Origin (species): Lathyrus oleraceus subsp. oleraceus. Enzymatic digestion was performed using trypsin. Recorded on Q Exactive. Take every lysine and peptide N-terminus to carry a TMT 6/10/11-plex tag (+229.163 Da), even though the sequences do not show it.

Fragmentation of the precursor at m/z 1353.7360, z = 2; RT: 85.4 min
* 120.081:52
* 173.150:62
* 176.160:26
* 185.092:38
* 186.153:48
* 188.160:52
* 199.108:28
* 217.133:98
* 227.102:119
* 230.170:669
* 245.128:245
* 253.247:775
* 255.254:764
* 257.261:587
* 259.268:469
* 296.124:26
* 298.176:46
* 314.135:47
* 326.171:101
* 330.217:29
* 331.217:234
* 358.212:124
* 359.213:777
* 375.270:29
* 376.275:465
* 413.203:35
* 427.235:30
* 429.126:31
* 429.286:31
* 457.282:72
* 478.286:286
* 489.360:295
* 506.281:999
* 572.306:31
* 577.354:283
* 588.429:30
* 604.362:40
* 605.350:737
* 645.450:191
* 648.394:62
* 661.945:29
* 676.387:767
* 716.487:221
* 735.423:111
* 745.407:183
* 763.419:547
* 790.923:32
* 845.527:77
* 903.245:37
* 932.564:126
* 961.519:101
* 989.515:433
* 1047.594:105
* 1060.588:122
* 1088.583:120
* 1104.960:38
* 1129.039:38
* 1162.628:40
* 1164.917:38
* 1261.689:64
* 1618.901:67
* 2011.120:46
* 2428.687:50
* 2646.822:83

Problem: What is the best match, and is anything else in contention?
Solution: EFVASPEVPFIVDDSEAGVLK
Match probability: 99%
Also possible: n/a

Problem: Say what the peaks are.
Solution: 120.081 imm F, 185.092 internal-SP, 199.108 internal-PE-CO, 217.133 internal-PF-CO, 227.102 internal-PE, 230.170 tag ion, 245.128 internal-PF, 296.124 internal-SPE-H2O, 314.135 internal-SPE, 326.171 internal-PEV, 331.217 a1, 358.212 internal-PFI, 359.213 b1, 376.275 y1, 413.203 internal-SPEV, 457.282 internal-VPFI, 478.286 a2, 489.360 y2, 506.281 b2, 572.306 internal-PFIVD, 577.354 a3, 588.429 y3, 605.350 b3, 645.450 y4, 648.394 a4, 676.387 b4, 716.487 y5, 735.423 a5, 745.407 b5-H2O, 763.419 b5, 845.527 y6, 932.564 y7, 961.519 a7, 989.515 b7, 1047.594 y8, 1060.588 a8, 1088.583 b8, 1261.689 y10, 1618.901 y13